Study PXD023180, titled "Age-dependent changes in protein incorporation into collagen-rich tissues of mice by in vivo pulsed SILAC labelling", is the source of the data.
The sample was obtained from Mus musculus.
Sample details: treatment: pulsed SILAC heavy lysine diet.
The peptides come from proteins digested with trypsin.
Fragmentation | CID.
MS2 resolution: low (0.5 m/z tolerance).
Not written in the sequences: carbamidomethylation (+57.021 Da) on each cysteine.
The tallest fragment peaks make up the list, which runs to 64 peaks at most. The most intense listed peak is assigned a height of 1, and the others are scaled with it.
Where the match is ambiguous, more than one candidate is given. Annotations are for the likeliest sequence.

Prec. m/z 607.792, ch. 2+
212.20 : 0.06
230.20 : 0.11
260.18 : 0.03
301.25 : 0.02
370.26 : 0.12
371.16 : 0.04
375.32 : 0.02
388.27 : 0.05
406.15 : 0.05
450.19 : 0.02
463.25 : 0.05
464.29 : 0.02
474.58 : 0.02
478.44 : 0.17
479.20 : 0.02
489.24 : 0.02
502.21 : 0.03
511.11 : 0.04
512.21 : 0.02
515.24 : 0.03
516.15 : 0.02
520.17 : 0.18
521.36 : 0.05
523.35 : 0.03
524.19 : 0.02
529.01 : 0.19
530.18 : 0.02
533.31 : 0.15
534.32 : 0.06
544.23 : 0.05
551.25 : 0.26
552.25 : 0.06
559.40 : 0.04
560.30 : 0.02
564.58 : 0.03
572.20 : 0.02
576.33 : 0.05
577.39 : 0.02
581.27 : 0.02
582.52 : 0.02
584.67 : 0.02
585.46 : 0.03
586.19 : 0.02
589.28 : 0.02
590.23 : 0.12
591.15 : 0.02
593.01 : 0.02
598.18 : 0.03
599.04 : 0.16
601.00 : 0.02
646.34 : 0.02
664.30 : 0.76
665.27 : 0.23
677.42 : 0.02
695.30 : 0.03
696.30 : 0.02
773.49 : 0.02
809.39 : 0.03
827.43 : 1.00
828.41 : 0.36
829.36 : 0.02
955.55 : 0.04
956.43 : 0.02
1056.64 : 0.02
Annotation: 406.15 = y4 | 463.25 = y5 | 520.17 = y6 | 664.30 = y8 | 827.43 = y9 | 955.55 = y10 | 478.44 = y10 2+ | 529.01 = y11 2+ | 260.18 = b3 | 388.27 = b4 | 551.25 = b5 | 695.30 = b7 | 502.21 = y6-H2O | 589.28 = y7-H2O | 646.34 = y8-H2O | 370.26 = b4-H2O | 533.31 = b5-H2O | 523.35 = a5 | 590.23 = y7-NH3 or b6-H2O | 599.04 = parent-H2O 2+ | 464.29 = y5 isotope | 521.36 = y6 isotope | 552.25 = b5 isotope | 665.27 = y8 isotope | 828.41 = y9 isotope | 956.43 = y10 isotope
Top candidate: SATKYGSGGGSSR
Confidence: 0.99
Theoretical neutral mass: 1213.5687 Da | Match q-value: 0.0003 | Source protein: Keratin, type II cytoskeletal 1b (Krt77, Q6IFZ6) | Residues: 543-555 | Taxon: Mus musculus | Precursor neutral mass: 1213.569 Da | Order not shown by the fragments: S1-A2, G6-S7, G10-R13